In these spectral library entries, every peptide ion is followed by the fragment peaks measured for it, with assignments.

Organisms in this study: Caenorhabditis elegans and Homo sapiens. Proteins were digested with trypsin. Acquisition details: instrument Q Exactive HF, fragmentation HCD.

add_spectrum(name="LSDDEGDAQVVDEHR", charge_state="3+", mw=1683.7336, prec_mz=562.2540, mz=[120.081,129.102,130.087,133.061,136.076,144.066,147.113,159.076,173.129,175.072,175.119,183.114,185.056,187.144,189.087,197.129,199.072,199.108,201.123,203.067,215.139,217.081,225.124,229.119,231.061,234.145,243.133,244.092,302.098,312.182,318.094,441.222,469.222,544.324,556.247,655.317,754.385,923.452,953.479,1125.527], rel_int=[25,82,50,23,22,28,100,20,67,23,87,49,19,21,25,33,31,25,83,83,73,21,27,22,20,40,30,20,21,40,21,36,50,65,51,73,59,20,21,22], label=["","","","","","","","","a2","","y1","b2-H2O","","","","","","","b2","","","","","","","","","int GDA","int DEG","y2","int SDD","y3","","","y4","y5","y6","","y8","y10"])
Assignment confidence: 0.99

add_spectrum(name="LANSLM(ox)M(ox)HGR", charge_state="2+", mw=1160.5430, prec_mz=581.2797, mz=[84.081,86.097,87.056,102.092,129.102,130.087,147.113,157.134,169.134,175.119,181.134,185.129,186.088,202.082,209.129,226.155,232.141,244.166,355.198,368.194,369.202,400.199,432.198,452.236,457.220,485.359,489.218,492.740,516.231,524.735,535.272,549.281,599.272,663.269,712.358,735.389,799.391,849.431,913.433,977.431], rel_int=[3,13,2,2,5,3,5,9,3,2,3,7,2,2,4,4,4,24,3,2,3,2,2,2,4,100,3,3,3,2,3,2,6,3,3,2,3,3,4,2], label=["","immonium L/I","immonium N","","","","","a2","","y1","","b2","","","","","y2","","","b4-H2O","y3","y7-CH4SO²⁺","y7²⁺","y4-CH4SO","y8-CH4SO²⁺","","y8²⁺","y9-CH4SO²⁺","y4","y9²⁺","","p-CH4SO²⁺","y5-CH4SO","y5","y6-CH4SO","","y7-CH4SO","","y8-CH4SO","y8"])
Assignment confidence: 0.99

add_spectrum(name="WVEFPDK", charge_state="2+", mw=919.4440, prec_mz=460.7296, mz=[70.066,72.082,84.081,86.097,120.081,129.102,130.065,130.087,132.081,143.118,147.113,159.092,160.076,170.060,185.092,186.128,187.087,213.087,213.139,217.133,228.134,229.118,241.134,242.187,249.125,258.160,262.140,269.129,286.155,341.183,359.193,360.153,370.176,398.172,452.218,488.250,506.260,617.296,635.304,734.374], rel_int=[12,12,15,16,15,21,15,13,28,11,33,82,7,82,3,13,12,18,9,4,4,10,44,4,6,47,17,11,5,9,100,4,3,4,4,4,23,12,10,16], label=["immonium P","immonium V","immonium K-NH3","","immonium F","y1-H2O","","y1-NH3","","","y1","immonium W","","","int PD-CO","","","int PD","","","","int VE","","","","a2","y2","","b2","y3-H2O","y3","int FPD","","","p-NH3²⁺","y4-H2O","y4","y5-H2O","y5","y6"])
Assignment confidence: 0.99

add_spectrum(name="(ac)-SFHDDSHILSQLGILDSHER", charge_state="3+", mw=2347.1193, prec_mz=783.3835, mz=[169.098,171.113,173.129,175.119,183.113,183.150,185.165,187.144,197.129,199.181,201.123,215.140,216.098,227.175,229.118,328.188,414.172,420.668,434.665,477.210,491.206,528.252,547.750,582.260,591.272,599.778,643.280,644.218,646.290,655.290,731.257,756.365,850.302,868.321,926.473,981.419,1039.558,1254.647,1367.748,1368.721], rel_int=[12,12,13,32,13,14,26,12,14,24,24,19,14,14,14,12,12,57,100,13,45,61,30,23,17,16,25,13,20,14,25,37,14,45,90,16,36,34,17,12], label=["","int LG","int LS-CO","y1","int LS-H2O","","","","","int IL-CO","int LS","","int SQ","int IL","int LD","","b3","","b7²⁺","","b8²⁺","y4","b9²⁺","b10-H2O²⁺","b10²⁺","","y5","","b11-H2O²⁺","b11²⁺","b6","y6","b7-H2O","b7","y8","b8","y9","y11","y12",""])
Assignment confidence: 0.99